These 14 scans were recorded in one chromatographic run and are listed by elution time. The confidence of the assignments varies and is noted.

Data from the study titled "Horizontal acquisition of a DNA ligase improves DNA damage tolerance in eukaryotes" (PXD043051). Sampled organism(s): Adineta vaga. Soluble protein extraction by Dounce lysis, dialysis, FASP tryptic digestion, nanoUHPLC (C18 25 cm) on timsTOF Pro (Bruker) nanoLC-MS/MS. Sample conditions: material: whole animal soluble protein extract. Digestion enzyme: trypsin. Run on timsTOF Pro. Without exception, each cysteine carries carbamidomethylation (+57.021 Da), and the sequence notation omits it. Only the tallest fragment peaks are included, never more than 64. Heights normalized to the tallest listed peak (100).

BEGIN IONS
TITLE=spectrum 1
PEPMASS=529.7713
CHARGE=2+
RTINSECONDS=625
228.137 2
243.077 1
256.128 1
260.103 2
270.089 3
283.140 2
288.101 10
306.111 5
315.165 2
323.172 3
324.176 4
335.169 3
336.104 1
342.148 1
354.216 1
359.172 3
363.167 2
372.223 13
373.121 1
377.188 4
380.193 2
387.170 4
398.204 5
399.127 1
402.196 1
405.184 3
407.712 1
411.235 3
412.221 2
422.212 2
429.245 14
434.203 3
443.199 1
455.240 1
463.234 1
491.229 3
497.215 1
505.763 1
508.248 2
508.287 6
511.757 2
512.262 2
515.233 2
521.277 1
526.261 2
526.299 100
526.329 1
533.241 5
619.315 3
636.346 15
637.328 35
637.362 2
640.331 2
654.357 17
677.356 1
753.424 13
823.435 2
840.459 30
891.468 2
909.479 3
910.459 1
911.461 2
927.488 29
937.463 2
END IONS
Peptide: MSSVQPGPAGK, 99%
What each peak is: QPG internal 283.140 | b3-H2O 288.101 | b3 306.111 | SVQ internal 315.165 | PGPA internal 323.172 | y4-H2O 354.216 | y4 372.223 | a4 377.188 | QPGP internal 380.193 | b4-H2O 387.170 | SSVQ internal 402.196 | b4 405.184 | y5-NH3 412.221 | y5 429.245 | y10-H2O++ 455.240 | b5-H2O 515.233 | y6 526.299 | b5 533.241 | y7-NH3 637.328 | y7 654.357 | y8 753.424 | y9-NH3 823.435 | y9 840.459 | y10-H2O 909.479 | y10-NH3 910.459 | y10 927.488

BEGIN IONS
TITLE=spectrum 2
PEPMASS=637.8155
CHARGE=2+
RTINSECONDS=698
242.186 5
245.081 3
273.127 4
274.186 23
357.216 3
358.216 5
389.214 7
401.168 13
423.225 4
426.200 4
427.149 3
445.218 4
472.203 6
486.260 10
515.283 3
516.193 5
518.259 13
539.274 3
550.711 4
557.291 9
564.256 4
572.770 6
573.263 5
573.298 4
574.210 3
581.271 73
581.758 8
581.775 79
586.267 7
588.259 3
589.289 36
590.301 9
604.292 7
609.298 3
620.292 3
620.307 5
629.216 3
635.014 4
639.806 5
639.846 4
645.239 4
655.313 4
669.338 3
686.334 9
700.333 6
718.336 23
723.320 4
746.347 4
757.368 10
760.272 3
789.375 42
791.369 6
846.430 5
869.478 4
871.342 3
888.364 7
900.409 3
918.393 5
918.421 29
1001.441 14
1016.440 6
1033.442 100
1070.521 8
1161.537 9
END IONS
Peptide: IKDEAEAEDVR, 99%
What each peak is: b2 242.186 | y2 274.186 | b3 357.216 | y3 389.214 | EAEA internal 401.168 | b4 486.260 | y4 518.259 | b5-H2O 539.274 | b5 557.291 | y10++ 581.271 | y10++ M+1 581.775 | y5 589.289 | b6 686.334 | y6-H2O 700.333 | y6 718.336 | b7 757.368 | y7 789.375 | y8-H2O 900.409 | y8 918.421 | b9 1001.441 | y9 1033.442 | y10 1161.537

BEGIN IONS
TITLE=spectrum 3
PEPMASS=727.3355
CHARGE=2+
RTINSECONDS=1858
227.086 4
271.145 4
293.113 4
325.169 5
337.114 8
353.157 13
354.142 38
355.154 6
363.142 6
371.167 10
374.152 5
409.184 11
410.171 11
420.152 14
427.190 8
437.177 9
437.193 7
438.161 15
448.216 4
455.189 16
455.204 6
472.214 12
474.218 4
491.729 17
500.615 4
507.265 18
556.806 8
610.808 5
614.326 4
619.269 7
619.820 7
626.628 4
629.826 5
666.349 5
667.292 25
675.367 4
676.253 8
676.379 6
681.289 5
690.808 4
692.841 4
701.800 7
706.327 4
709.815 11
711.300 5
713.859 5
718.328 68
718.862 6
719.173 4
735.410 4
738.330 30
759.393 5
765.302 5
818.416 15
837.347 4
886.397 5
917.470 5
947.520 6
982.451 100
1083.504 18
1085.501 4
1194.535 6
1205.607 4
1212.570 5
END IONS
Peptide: QNQTPFACSMAAK, 90%
What each peak is: b3-H2O 353.157 | b3-NH3 354.142 | b3 371.167 | b4-NH3 455.189 | b4 472.214 | y9++ 491.729 | y5 507.265 | y6 667.292 | precursor-H2O++ 718.328 | y7 738.330 | y9 982.451 | y10 1083.504 | y11-NH3 1194.535

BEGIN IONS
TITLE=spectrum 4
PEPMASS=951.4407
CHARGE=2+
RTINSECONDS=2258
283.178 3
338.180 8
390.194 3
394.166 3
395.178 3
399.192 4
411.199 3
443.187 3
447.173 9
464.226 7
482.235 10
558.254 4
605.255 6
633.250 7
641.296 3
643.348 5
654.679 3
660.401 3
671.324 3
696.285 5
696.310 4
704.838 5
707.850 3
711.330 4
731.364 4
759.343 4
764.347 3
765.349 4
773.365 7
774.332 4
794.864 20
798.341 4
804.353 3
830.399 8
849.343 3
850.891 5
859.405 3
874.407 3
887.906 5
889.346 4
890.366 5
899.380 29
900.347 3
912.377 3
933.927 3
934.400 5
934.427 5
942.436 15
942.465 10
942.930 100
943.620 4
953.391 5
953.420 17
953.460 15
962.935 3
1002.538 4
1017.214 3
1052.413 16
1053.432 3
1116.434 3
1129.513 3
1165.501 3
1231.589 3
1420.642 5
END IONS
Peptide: QGQPAPGHTGAGFWGDYR, 90%
What each peak is: y2 338.180 | b4-NH3 394.166 | b4 411.199 | b5-H2O 464.226 | b5 482.235 | y5 696.310 | b8 773.365 | b16-NH3++ 774.332 | y15++ 794.864 | b9 874.407 | precursor-H2O++ 942.436 | precursor-NH3++ 942.930 | y8-H2O 953.420 | y10 1129.513 | y13 1420.642

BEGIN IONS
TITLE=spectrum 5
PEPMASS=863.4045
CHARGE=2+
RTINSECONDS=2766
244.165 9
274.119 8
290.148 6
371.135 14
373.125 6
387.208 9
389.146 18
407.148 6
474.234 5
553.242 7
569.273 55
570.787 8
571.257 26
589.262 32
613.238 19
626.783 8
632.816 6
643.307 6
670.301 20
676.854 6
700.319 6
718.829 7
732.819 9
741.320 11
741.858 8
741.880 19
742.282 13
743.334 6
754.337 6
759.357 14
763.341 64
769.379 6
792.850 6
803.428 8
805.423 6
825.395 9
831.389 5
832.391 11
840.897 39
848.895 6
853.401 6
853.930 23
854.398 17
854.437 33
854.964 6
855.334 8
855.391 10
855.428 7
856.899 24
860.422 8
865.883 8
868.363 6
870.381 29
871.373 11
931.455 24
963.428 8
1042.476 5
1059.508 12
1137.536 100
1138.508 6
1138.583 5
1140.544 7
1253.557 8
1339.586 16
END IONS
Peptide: SLWSDPGIKECYDR, 99%
What each peak is: WS internal 274.119 | y2 290.148 | WSD-H2O internal 371.135 | b3 387.208 | WSD internal 389.146 | b4 474.234 | y9++ 569.273 | b5-H2O 571.257 | b5 589.262 | y4 613.238 | y10++ 626.783 | y11++ 670.301 | b12++ 718.829 | y5 742.282 | b7 743.334 | y12-H2O++ 754.337 | y12++ 763.341 | precursor-H2O++ 854.398 | y6 870.381 | y9 1137.536 | y11 1339.586

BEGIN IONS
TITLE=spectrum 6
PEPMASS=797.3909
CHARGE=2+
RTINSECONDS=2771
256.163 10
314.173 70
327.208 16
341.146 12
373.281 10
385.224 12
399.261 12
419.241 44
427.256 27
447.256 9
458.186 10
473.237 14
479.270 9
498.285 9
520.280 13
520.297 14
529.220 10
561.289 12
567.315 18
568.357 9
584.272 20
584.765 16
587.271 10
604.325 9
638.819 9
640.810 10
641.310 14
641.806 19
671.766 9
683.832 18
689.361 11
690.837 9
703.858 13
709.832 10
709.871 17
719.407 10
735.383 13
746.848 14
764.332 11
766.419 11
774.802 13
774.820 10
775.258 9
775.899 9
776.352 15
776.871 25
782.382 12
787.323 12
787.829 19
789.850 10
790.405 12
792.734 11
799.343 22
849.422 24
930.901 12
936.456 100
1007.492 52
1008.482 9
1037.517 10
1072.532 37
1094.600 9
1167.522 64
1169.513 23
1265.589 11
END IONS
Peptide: AELICASNNTTPFR, 99%
What each peak is: b3 314.173 | a4 399.261 | y3 419.241 | b4 427.256 | y10++ 584.272 | y11++ 640.810 | y11++ M+1 641.310 | y11++ M+2 641.806 | y6 735.383 | y7 849.422 | y8 936.456 | y9 1007.492 | y10 1167.522

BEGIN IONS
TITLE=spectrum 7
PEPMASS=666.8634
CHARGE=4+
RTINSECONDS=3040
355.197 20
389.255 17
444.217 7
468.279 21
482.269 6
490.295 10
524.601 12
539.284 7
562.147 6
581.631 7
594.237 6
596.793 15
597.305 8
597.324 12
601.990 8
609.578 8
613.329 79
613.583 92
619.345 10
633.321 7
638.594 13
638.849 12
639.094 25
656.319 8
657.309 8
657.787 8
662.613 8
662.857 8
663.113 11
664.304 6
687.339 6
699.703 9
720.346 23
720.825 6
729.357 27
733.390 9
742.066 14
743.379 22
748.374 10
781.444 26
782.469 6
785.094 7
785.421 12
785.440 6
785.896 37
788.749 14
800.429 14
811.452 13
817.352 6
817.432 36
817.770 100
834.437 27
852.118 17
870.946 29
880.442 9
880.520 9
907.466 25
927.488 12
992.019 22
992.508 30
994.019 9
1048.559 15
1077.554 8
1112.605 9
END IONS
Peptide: LTPEKIEIAVLQHDDKTNETTIR, 99%
What each peak is: PEK internal 355.197 | y3 389.255 | y4 490.295 | y9++ 539.284 | y10++ 596.793 | PEKIE internal 597.324 | y21++++ 613.329 | y21++++ M+1 613.583 | y5 619.345 | y22++++ 638.594 | y22++++ M+1 638.849 | y22++++ M+2 639.094 | y11-H2O++ 656.319 | precursor-NH3++++ 662.613 | y12-H2O++ 720.346 | y12-NH3++ 720.825 | y12++ 729.357 | y6 733.390 | y19+++ 742.066 | y20+++ 785.094 | b14-H2O++ 785.440 | y13++ 785.896 | b7 811.452 | y21+++ 817.432 | y21+++ M+1 817.770 | y7 834.437 | y15++ 870.946 | y16++ 927.488 | y17++ 992.019 | y18++ 1048.559 | y9 1077.554 | y19++ 1112.605

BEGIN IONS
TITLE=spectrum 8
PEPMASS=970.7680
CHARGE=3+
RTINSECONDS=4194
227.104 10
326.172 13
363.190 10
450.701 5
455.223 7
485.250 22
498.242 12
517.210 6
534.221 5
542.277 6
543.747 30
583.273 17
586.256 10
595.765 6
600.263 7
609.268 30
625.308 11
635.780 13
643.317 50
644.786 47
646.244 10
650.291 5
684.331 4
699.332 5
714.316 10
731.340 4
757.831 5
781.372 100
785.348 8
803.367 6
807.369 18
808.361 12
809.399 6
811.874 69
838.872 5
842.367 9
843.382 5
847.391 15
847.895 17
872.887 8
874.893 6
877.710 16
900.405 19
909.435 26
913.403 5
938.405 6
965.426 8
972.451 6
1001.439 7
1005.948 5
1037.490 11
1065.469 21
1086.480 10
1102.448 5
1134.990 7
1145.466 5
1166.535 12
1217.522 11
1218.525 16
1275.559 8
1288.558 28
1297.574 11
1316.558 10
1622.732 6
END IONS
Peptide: HTFVGTPCWMAPEVMEQQPTGYDTK, 99%
What each peak is: PE internal 227.104 | PEV internal 326.172 | y3 363.190 | b8++ 450.701 | y8++ 455.223 | b4 485.250 | MEQQ internal 517.210 | PTGYD internal 534.221 | b5 542.277 | b9++ 543.747 | y5 583.273 | PEVME internal 586.256 | b10-H2O++ 600.263 | b10++ 609.268 | b6-H2O 625.308 | b11-H2O++ 635.780 | b6 643.317 | b11++ 644.786 | PCWMA internal 646.244 | y6 684.331 | PEVMEQ internal 714.316 | b13++ 757.831 | y7 781.372 | y14-NH3++ 803.367 | b14++ 807.369 | y14++ 811.874 | y15-NH3++ 838.872 | y15++ 847.391 | y15++ M+1 847.895 | b15++ 872.887 | b8 900.405 | y8 909.435 | b17++ 1001.439 | y17++ 1005.948 | y9 1037.490 | b18++ 1065.469 | b9 1086.480 | y10 1166.535 | b10 1217.522 | b10 M+1 1218.525 | b11 1288.558 | y11 1297.574 | y14 1622.732

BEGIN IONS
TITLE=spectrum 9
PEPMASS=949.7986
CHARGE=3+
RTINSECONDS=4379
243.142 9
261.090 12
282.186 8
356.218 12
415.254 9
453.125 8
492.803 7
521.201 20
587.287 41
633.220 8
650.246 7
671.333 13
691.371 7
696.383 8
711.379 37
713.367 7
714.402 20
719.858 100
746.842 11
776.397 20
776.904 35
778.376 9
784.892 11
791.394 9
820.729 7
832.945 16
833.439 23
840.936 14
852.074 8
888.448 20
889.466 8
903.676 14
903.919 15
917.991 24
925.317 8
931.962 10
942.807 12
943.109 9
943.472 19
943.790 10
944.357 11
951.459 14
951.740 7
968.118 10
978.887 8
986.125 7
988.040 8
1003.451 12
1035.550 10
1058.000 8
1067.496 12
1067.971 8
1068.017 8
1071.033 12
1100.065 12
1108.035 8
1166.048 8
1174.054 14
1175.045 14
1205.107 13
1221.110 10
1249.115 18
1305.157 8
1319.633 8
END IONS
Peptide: YNENEEYAGLIIPPAPPRPDFDSSR, 90%
What each peak is: b2-NH3 261.090 | b4 521.201 | y10++ 587.287 | b5-NH3 633.220 | b5 650.246 | y12++ 671.333 | y13++ 719.858 | y14++ 776.397 | y14++ M+1 776.904 | y15++ 832.945 | y17++ 917.991 | b7-NH3 925.317 | precursor-H2O+++ 943.790 | y22++ 1221.110

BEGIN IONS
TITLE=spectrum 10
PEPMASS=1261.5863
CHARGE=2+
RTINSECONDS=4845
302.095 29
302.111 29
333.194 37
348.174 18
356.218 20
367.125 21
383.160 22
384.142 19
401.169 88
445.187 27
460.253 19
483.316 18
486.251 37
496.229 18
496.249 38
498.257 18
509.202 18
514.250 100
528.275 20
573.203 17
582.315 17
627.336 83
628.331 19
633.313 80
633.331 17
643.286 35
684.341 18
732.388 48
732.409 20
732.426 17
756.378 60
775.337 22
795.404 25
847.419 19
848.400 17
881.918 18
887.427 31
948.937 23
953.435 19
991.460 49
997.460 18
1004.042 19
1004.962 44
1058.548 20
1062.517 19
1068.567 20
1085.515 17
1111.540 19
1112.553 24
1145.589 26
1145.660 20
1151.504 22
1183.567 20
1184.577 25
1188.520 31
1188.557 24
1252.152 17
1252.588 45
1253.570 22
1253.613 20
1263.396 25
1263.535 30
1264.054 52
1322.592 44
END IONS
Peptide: DGEVLIEMQSVGICGSDVHYWK, 65%; or DGEVLLEMQSVGICGSDVHYWK, 35%
What each peak is, assuming the first: b3 302.095 | y2 333.194 | LIE internal 356.218 | b4-H2O 383.160 | b4 401.169 | y3 496.249 | b5 514.250 | b6 627.336 | y4 633.313 | y5 732.388 | b7 756.378 | y6 847.419 | b8 887.427 | y8 991.460 | b9-H2O 997.460 | y17++ 1004.962 | y9 1151.504 | b11-H2O 1183.567 | b11-H2O M+1 1184.577 | b21++ 1188.520 | precursor-H2O++ 1252.588

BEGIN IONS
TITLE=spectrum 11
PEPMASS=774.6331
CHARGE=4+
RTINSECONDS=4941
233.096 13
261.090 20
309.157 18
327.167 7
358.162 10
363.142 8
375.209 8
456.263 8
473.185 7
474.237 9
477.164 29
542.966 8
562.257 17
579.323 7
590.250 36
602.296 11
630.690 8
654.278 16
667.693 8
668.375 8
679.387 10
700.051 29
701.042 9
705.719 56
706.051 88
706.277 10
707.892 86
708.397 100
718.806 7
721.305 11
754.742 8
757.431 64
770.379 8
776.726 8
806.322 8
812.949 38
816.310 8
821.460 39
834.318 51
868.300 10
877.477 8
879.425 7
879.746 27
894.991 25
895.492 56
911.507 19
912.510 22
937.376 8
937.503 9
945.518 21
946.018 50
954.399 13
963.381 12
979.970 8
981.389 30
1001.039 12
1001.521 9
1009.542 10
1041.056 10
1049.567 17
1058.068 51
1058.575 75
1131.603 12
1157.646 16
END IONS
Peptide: METDIDEFPQTFQVGSIVFHTEKLKR, 90%
What each peak is: a2 233.096 | b2 261.090 | PQT internal 327.167 | y7++ 456.263 | DIDE internal 473.185 | b4 477.164 | b5 590.250 | y16+++ 630.690 | y11++ 679.387 | y18+++ 705.719 | y18+++ M+1 706.051 | y19+++ 754.742 | y13++ 757.431 | precursor-NH3++++ 770.379 | a7 806.322 | y14-NH3++ 812.949 | b7-H2O 816.310 | y14++ 821.460 | b7 834.318 | y15++ 894.991 | y16++ 945.518 | b8-H2O 963.381 | b8 981.389 | y17-NH3++ 1001.039 | y17++ 1009.542 | y18-NH3++ 1049.567 | y18++ 1058.068 | y18++ M+1 1058.575 | y19++ 1131.603

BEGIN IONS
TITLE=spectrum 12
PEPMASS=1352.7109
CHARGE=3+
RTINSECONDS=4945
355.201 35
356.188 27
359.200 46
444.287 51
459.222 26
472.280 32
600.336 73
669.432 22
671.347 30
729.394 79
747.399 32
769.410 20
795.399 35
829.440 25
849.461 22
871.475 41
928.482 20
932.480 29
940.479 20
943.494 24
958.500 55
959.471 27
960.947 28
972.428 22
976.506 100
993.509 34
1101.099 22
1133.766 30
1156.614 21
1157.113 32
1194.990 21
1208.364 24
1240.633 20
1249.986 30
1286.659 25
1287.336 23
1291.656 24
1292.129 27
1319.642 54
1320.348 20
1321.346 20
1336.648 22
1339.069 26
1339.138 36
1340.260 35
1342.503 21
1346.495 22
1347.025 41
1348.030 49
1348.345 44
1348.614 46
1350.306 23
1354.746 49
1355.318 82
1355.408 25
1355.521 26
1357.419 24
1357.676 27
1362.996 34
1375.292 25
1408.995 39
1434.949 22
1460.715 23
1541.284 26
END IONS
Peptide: VTASLQFTQPLQDTDVLNTQNATLTCEVQGIPKPTVK, 60%
What each peak is: y4 444.287 | b5 472.280 | b6 600.336 | y6 669.432 | b7-H2O 729.394 | b7 747.399 | y16++ 871.475 | b9-H2O 958.500 | b9-NH3 959.471 | b9 976.506 | y21++ 1156.614 | y21++ M+1 1157.113 | precursor-NH3+++ 1347.025

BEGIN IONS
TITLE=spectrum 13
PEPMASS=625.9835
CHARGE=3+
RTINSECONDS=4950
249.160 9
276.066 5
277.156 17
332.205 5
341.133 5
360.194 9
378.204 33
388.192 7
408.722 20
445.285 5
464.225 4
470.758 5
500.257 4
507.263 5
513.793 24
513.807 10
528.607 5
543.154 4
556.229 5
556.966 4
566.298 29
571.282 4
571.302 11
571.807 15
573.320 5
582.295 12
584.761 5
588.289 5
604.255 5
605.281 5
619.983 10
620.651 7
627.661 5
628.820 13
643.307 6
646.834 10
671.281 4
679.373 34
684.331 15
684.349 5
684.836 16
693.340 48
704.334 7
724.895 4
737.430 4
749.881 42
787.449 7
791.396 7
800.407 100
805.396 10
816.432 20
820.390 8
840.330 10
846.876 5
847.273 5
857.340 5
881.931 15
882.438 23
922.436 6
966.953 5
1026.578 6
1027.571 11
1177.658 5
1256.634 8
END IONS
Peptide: LYTLEDDPLHLLYDR, 90%
What each peak is: a2 249.160 | b2 277.156 | b3-H2O 360.194 | b3 378.204 | y6++ 408.722 | y12+++ 500.257 | y8++ 513.793 | y4 566.298 | y9++ 571.302 | y9++ M+1 571.807 | precursor-H2O+++ 619.983 | y10++ 628.820 | b11-H2O++ 646.834 | y5 679.373 | y11-H2O++ 684.331 | y11-NH3++ 684.836 | y11++ 693.340 | y12++ 749.881 | y13-H2O++ 791.396 | y13++ 800.407 | y6 816.432 | y14++ 881.931 | y14++ M+1 882.438 | y8 1026.578 | y10 1256.634

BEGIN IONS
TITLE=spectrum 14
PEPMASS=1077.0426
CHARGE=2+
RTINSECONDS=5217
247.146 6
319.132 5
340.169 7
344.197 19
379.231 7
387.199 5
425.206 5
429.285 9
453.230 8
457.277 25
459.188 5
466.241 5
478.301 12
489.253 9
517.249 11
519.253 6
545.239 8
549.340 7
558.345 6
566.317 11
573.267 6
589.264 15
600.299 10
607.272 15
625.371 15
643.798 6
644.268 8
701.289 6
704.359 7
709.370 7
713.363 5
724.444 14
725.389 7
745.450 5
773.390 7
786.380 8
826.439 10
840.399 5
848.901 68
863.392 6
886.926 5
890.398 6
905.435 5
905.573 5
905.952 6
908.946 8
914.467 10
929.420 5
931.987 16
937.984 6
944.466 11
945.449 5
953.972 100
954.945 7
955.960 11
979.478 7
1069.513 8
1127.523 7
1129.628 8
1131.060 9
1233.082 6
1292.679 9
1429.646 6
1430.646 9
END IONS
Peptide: FVPLPAVACASTCNVLFMR, 90%
What each peak is: b2 247.146 | b3 344.197 | a4 429.285 | y3 453.230 | b4 457.277 | PLPAV internal 478.301 | PLPAVA internal 549.340 | y4 566.317 | b6 625.371 | b7 724.444 | y15-NH3++ 840.399 | y15++ 848.901 | y16++ 905.435 | y17-NH3++ 945.449 | y17++ 953.972 | y9 1127.523 | y12 1429.646 | y12 M+1 1430.646